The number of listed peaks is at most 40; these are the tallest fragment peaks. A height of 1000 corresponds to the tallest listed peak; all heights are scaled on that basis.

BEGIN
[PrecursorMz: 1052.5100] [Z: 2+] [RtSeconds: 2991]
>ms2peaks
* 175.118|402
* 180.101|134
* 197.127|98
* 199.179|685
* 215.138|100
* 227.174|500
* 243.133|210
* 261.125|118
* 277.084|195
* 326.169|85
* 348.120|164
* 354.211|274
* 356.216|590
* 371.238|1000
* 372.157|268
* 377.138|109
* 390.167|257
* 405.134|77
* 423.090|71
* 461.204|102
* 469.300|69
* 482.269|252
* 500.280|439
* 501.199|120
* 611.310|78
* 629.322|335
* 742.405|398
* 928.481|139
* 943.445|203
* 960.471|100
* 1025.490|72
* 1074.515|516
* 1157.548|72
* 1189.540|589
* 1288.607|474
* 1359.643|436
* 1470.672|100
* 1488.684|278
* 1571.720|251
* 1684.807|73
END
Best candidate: IIELM[Oxidation]EAVDNW[Dioxidation]IEEPVR, 90%
Mods: oxidation on M5 and dioxidation on W11; Precursor mass error: -6.6 ppm; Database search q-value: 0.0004; Observed mass: 2103.005 Da; Order taken from the database: P15-V16
Peak annotations: [(371.238, "y(3)+"), (199.179, "a(2)+"), (356.216, "b(3)+"), (1189.540, "y(9)+"), (1074.515, "y(8)+"), (227.174, "b(2)+"), (1288.607, "y(10)+"), (500.280, "y(4)+"), (1359.643, "y(11)+"), (175.118, "y(1)+"), (742.405, "y(6)+"), (629.322, "y(5)+"), (1488.684, "y(12)+"), (354.211, "y(3)-NH3+"), (372.157, "int ELM[Oxidation]-H2O"), (390.167, "int ELM[Oxidation]"), (482.269, "y(4)-H2O+"), (1571.720, "y(13)-CH4SO+"), (243.133, "int IE"), (943.445, "y(7)-NH3+"), (277.084, "int M[Oxidation]E"), (348.120, "int M[Oxidation]EA"), (261.125, "int LM[Oxidation]"), (461.204, "int W[Dioxidation]IE"), (215.138, "int IE-CO"), (960.471, "y(7)+"), (1470.672, "y(12)-H2O+"), (197.127, "int PV"), (326.169, "int EPV"), (611.310, "y(5)-H2O+"), (1684.807, "y(14)-CH4SO+"), (469.300, "b(4)+")]

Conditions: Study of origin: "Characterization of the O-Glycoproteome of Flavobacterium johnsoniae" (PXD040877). Sample from Flavobacterium johnsoniae UW101. Recorded for this sample: strain: UW101; material: soluble fraction; extract: SDS-PAGE gel bands, trypsin digest. Enzyme used for proteolysis: trypsin. The data come from Orbitrap Fusion Lumos.